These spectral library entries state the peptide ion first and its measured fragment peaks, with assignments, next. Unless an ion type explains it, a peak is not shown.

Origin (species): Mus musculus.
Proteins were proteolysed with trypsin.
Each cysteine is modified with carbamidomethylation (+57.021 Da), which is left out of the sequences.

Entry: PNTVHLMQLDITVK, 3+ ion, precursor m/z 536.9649
101.071 <21.2> [imm. Q] 104.053 <25.7> [imm. M] 110.072 <100.0> [imm. H] 129.102 <71.5> [y1-H2O] 130.086 <66.2> [y1-NH3] 147.113 <83.9> [y1]
173.129 <19.3> [internal TV-CO] 184.108 <14.8> [a2] 201.123 <21.6> [internal TV] 212.103 <43.2> [b2] 216.098 <13.6> [internal NT] 223.156 <10.2> [internal HL-CO]
229.118 <11.2> [internal LD] 237.135 <11.5> [internal VH] 246.181 <42.5> [y2] 251.150 <21.4> [internal HL] 260.106 <11.8> [internal MQ] 275.143 <72.5> [b5 2+]
295.140 <10.6> [b3-H2O] 312.155 <15.7> [internal DIT-H2O] 313.151 <28.3> [b3] 330.167 <10.4> [internal DIT] 331.684 <44.7> [b6 2+] 338.182 <20.0> [internal TVH]
347.228 <49.4> [y3] 357.176 <14.1> [internal QLD] 373.190 <10.1> [internal LMQ] 394.209 <16.4> [b4-H2O] 412.220 <25.7> [b4] 452.224 <24.2> [b8-H2O 2+]
460.313 <47.3> [y4] 461.235 <24.4> [b8 2+] 488.217 <12.4> [internal MQLD] 521.283 <24.0> [a5] 531.272 <18.2> [b5-H2O] 532.252 <15.8> [b5-NH3]
549.278 <97.1> [b5] 566.778 <12.5> [b10-NH3 2+] 575.293 <43.5> [b10 2+] 599.338 <38.8> [y10 2+] 645.340 <11.2> [b6-NH3] 662.362 <30.7> [b6]
688.425 <44.5> [y6] 747.903 <13.2> [y13-NH3 2+] 756.416 <29.8> [y13 2+] 793.401 <17.4> [b7] 799.459 <27.0> [y7-NH3] 816.485 <46.5> [y7]
921.461 <11.4> [b8] 947.522 <65.4> [y8] 1060.607 <34.1> [y9] 1149.569 <18.7> [b10] 1197.669 <15.2> [y10]
Match confidence: very strong

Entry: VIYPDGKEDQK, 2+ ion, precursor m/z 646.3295
102.055 <4.6> [imm. E] 129.102 <34.7> [y1-H2O] 130.086 <7.6> [y1-NH3] 136.076 <68.9> [imm. Y] 147.113 <14.0> [y1] 185.165 <90.5> [a2]
213.087 <5.5> [internal PD] 213.160 <84.5> [b2] 244.093 <5.4> [internal DQ] 257.160 <10.9> [y2-H2O] 258.144 <21.1> [y2-NH3] 275.171 <17.0> [y2]
376.222 <4.8> [b3] 390.199 <5.0> [y3] 398.203 <7.0> [internal PDGK] 449.717 <6.8> [y8-H2O 2+] 450.212 <4.5> [y8-NH3 2+] 458.722 <55.0> [y8 2+]
519.240 <5.6> [y4] 527.246 <4.8> [internal PDGKE] 531.244 <5.6> [y9-H2O 2+] 540.253 <47.4> [y9 2+] 642.271 <25.2> [internal PDGKED] 704.357 <25.3> [y6]
819.383 <19.2> [y7] 898.424 <8.1> [y8-H2O] 899.408 <4.6> [y8-NH3] 916.436 <100.0> [y8] 1017.485 <4.5> [b9] 1061.488 <4.6> [y9-H2O]
1079.499 <38.2> [y9]
Match confidence: very strong

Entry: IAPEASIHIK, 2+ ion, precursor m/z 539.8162
102.055 <2.8> [imm. E] 110.072 <14.1> [imm. H] 129.102 <21.5> [y1-H2O] 130.086 <9.1> [y1-NH3] 141.102 <3.9> [internal AP-CO] 147.113 <16.7> [y1]
157.133 <20.5> [a2] 169.097 <3.4> [internal AP] 173.128 <4.5> [internal SI-CO] 183.112 <4.3> [internal SI-H2O] 185.128 <12.5> [b2] 199.108 <19.7> [internal PE-CO]
201.123 <8.9> [internal SI] 223.155 <2.4> [internal IH-CO] 227.102 <24.9> [internal PE] 251.150 <6.7> [internal IH] 260.196 <8.3> [y2] 298.139 <6.7> [internal APE]
397.256 <12.3> [y3] 438.751 <6.5> [y8-H2O 2+] 447.755 <100.0> [y8 2+] 451.266 <2.4> [internal SIHI] 483.275 <6.0> [y9 2+] 498.257 <2.5> [internal PEASI]
597.372 <9.4> [y5] 635.313 <16.8> [internal PEASIH] 668.408 <40.9> [y6] 779.447 <5.7> [y7-H2O] 797.451 <29.5> [y7] 894.504 <28.3> [y8]
965.537 <2.8> [y9]
Match confidence: very strong

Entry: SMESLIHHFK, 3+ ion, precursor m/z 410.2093
102.055 <11.6> [imm. E] 104.053 <17.4> [imm. M] 110.072 <52.1> [imm. H] 120.081 <67.1> [imm. F] 129.102 <56.5> [y1-H2O] 130.086 <30.0> [y1-NH3]
147.113 <49.4> [y1] 191.085 <100.0> [a2] 219.080 <20.0> [b2] 294.181 <26.5> [y2] 341.194 <14.6> [y5 2+] 388.207 <8.9> [internal IHH]
397.738 <9.3> [y6 2+] 431.240 <43.3> [y3] 441.255 <22.5> [y7 2+] 496.769 <43.3> [y8-H2O 2+] 505.774 <17.6> [y8 2+] 568.299 <52.7> [y4]
681.383 <26.7> [y5] 794.469 <11.6> [y6] 881.500 <13.2> [y7]
Match confidence: very strong